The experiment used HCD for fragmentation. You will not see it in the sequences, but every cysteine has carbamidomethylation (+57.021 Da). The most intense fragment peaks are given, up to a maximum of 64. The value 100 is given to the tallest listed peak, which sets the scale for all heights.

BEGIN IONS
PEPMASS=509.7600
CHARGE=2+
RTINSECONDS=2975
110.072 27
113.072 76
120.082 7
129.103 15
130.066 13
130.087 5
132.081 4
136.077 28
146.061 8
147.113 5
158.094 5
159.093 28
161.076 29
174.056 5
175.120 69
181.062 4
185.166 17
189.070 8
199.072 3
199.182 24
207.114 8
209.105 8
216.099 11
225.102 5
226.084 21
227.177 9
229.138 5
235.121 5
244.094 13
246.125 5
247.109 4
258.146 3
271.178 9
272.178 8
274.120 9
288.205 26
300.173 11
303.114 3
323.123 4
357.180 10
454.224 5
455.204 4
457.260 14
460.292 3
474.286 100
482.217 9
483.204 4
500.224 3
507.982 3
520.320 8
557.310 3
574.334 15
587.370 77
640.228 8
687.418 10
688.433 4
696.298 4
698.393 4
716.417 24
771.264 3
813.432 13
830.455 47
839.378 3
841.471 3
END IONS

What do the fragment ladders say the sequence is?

Precursor neutral mass is 1017.505 Da (m/z 509.7600, charge state 2+).

y series, C-terminal end first, starting from the mass of water plus a proton (19.018):
y1 175.120: +156.102 = R
y2 288.205: +113.085 = L/I
y3 474.286: +186.081 = W
y4 587.370: +113.084 = L/I
y5 716.417: +129.047 = E
y6 830.455: +114.038 = N
From the end of the y ladder to the whole peptide (MH+): 188.06 = a gap that may be G + M (this step gives no order)

b ions read from the N-terminal end; the starting point is a proton (1.007):
b2 189.070: +188.063 = a gap that may be G + M, or S + T (this step gives no order)
b3 303.114: +114.044 = N

Result: [188.063 Da]NELWLR, incomplete where a mass is shown. I and L are not distinguished.

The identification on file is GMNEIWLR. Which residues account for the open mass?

The gap of 188.063 is GM, calculated 188.062.
Whole peptide: calculated 1017.507 Da, measured 1017.505.

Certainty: 0.90
Peak assignments:
| m/z | ion |
|---|---|
| 175.120 | y(1) |
| 288.205 | y(2) |
| 474.286 | y(3) |
| 587.370 | y(4) |
| 716.417 | y(5) |
| 830.455 | y(6) |
| 189.070 | b(2) |
| 303.114 | b(3) |
| 158.094 | y(1)-NH3 |
| 271.178 | y(2)-NH3 |
| 457.260 | y(3)-NH3 |
| 813.432 | y(6)-NH3 |
| 161.076 | a(2) |
| 216.099 | NE-CO internal |
| 226.084 | NE-H2O internal |
| 244.094 | NE internal |
| 272.178 | IW-CO internal |
| 300.173 | IW internal |
| 357.180 | NEI internal |
| 159.093 | imm W |